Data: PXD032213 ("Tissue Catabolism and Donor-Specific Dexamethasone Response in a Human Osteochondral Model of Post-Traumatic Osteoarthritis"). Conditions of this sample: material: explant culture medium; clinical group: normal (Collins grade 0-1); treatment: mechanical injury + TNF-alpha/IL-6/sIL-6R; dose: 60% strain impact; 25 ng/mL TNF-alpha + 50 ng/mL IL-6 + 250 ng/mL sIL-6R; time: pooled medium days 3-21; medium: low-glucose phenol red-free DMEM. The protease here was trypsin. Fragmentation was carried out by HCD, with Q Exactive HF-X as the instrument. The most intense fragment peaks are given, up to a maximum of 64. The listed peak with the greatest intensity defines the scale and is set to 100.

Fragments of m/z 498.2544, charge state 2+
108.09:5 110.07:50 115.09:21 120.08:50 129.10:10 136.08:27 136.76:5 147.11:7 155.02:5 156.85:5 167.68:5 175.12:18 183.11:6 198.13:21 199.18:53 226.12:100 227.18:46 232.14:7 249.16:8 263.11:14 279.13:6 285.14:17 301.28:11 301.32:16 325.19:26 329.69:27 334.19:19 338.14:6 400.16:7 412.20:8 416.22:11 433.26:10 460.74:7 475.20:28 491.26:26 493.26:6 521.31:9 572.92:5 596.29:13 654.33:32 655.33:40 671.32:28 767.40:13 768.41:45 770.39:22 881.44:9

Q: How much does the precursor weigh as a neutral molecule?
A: 994.494 Da, where the mass equals 2 times (m/z − 1.00728).

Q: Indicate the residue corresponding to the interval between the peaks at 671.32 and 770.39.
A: The step is 99.07; valine (V) has residue mass 99.07 and matches it.

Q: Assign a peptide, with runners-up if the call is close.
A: PQVPVHFDG (probable)

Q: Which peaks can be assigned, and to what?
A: 110.07 immonium H, 120.08 immonium F, 198.13 a2, 226.12 b2, 263.11 internal FD, 285.14 internal HF, 325.19 b3, 329.69 b6²⁺, 334.19 internal PVH, 338.14 y3, 433.26 internal VPVH, 460.74 b8²⁺, 475.20 y4, 521.31 b5, 596.29 internal PVHFD, 671.32 y6, 770.39 y7

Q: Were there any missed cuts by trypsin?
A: There are none.

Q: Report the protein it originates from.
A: Ribonuclease 4 (RNASE4, P34096), residues 139 to 147.